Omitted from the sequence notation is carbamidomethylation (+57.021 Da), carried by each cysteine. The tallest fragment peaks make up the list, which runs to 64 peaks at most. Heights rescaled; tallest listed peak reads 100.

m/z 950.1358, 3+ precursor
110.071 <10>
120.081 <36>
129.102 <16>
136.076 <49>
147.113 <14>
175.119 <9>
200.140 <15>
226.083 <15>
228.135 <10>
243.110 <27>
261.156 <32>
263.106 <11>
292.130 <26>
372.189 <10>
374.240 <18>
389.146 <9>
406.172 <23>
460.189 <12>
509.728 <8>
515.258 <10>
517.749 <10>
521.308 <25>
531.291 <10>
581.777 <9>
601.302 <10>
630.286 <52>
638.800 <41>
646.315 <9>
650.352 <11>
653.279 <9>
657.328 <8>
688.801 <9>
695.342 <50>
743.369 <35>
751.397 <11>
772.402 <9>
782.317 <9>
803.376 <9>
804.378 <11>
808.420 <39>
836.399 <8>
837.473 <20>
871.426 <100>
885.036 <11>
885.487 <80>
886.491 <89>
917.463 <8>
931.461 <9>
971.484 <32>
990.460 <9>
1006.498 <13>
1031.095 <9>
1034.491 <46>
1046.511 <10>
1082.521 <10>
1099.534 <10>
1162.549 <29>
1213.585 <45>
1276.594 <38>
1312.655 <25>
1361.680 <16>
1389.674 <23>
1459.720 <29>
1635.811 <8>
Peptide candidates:
#1 RTEQDLQYQNIFVNQYGTEFLNK - high
Mods: none
Monoisotopic mass: 2847.3828 Da
Error: +1.0 ppm
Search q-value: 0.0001
Fragment ions: 871.426 b7; 630.286 b5; 695.342 b11++; 136.076 immonium Y; 1034.491 b8; 1213.585 y10; 638.800 b10++; 808.420 y7; 1276.594 b10; 120.081 immonium F; 743.369 b6; 971.484 y8; 261.156 y2; 1459.720 y12; 1162.549 b9; 243.110 internal-QN; 292.130 internal-QY; 1312.655 y11; 521.308 y4; 1389.674 b11; 406.172 internal-YQN; 374.240 y3; 129.102 y1-H2O; 1361.680 a11; 200.140 internal-NI-CO; 147.113 y1; 1006.498 a8; 650.352 y5; 751.397 y6; 515.258 b4; 372.189 b6++; 228.135 internal-NI; 1082.521 y9-NH3; 1099.534 y9; 517.749 b8++; 581.777 b9++; 1635.811 b13

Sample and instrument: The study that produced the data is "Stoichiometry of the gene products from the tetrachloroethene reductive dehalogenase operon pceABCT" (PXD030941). The sample material stems from Dehalobacter restrictus. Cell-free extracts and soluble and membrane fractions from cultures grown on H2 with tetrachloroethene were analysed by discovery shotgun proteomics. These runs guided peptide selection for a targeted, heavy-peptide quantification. Digestion: trypsin. Acquisition: HCD on Orbitrap Exploris 480.